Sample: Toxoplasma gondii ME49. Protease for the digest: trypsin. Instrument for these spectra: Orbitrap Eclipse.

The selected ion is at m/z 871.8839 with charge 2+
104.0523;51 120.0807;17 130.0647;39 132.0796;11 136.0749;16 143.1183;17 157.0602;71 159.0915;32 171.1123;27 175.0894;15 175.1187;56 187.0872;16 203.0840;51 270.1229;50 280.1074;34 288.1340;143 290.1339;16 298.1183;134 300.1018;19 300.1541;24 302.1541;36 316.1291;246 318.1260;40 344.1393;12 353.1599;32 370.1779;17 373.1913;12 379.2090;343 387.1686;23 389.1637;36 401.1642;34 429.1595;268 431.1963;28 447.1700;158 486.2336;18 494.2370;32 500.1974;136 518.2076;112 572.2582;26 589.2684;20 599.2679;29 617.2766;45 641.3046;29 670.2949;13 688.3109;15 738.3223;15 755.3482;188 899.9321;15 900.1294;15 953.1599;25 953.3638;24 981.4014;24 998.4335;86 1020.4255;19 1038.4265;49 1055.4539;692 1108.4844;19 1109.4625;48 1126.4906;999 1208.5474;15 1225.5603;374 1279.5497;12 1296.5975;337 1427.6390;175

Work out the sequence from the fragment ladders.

With m/z 871.8839 and charge 2+, the precursor has a neutral mass of 1741.753 Da.

y series, read from the C-terminus, beginning at water plus a proton (19.018):
y1 175.1187: +156.1009 = R
y3 379.2090: +204.0903 = a gap consistent with F + G
y4 494.2370: +115.0280 = D
y5 641.3046: +147.0676 = F
y6 755.3482: +114.0436 = N
y8 998.4335: +243.0853 = a gap consistent with D + Q, or E + N, or G + W
y9 1055.4539: +57.0204 = G
y10 1126.4906: +71.0367 = A
y11 1225.5603: +99.0697 = V
y12 1296.5975: +71.0372 = A
y13 1427.6390: +131.0415 = M
From the last y ion to the intact peptide (MH+): 315.12 = a gap consistent with E + W

b series from the N-terminal end, starting value H+ (1.007):
b2 316.1291: +315.1218 = a gap consistent with E + W
b3 447.1700: +131.0409 = M
b4 518.2076: +71.0376 = A
b5 617.2766: +99.0690 = V
b6 688.3109: +71.0343 = A

So far the sequence reads [gap 315.1218]MAVAG[gap 243.0853]NFD[gap 204.0903]R, with masses in place of the unread parts.

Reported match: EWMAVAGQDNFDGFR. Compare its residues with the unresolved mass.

315.1218 Da is EW, whose residues add up to 315.122.
243.0853 Da is QD, whose residues add up to 243.086.
204.0903 Da is GF, whose residues add up to 204.090.
The peptide's calculated mass is 1741.752 Da.

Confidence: 99%
Ion assignments:
m/z 104.05: imm. M
m/z 120.08: imm. F
m/z 143.12: AV-CO internal
m/z 159.09: imm. W
m/z 171.11: AV internal
m/z 175.09: MA-CO internal
m/z 175.12: y(1)
m/z 203.08: MA internal
m/z 288.13: a(2)
m/z 290.13: WM-CO internal
m/z 298.12: b(2)-H2O
m/z 302.15: MAV internal
m/z 316.13: b(2)
m/z 318.13: WM internal
m/z 373.19: MAVA internal
m/z 379.21: y(3)
m/z 389.16: WMA internal
m/z 429.16: b(3)-H2O
m/z 447.17: b(3)
m/z 494.24: y(4)
m/z 500.20: b(4)-H2O
m/z 518.21: b(4)
m/z 599.27: b(5)-H2O
m/z 617.28: b(5)
m/z 641.30: y(5)
m/z 688.31: b(6)
m/z 738.32: y(6)-NH3
m/z 755.35: y(6)
m/z 981.40: y(8)-NH3
m/z 998.43: y(8)
m/z 1038.43: y(9)-NH3
m/z 1055.45: y(9)
m/z 1108.48: y(10)-H2O
m/z 1109.46: y(10)-NH3
m/z 1126.49: y(10)
m/z 1225.56: y(11)
m/z 1296.60: y(12)
m/z 1427.64: y(13)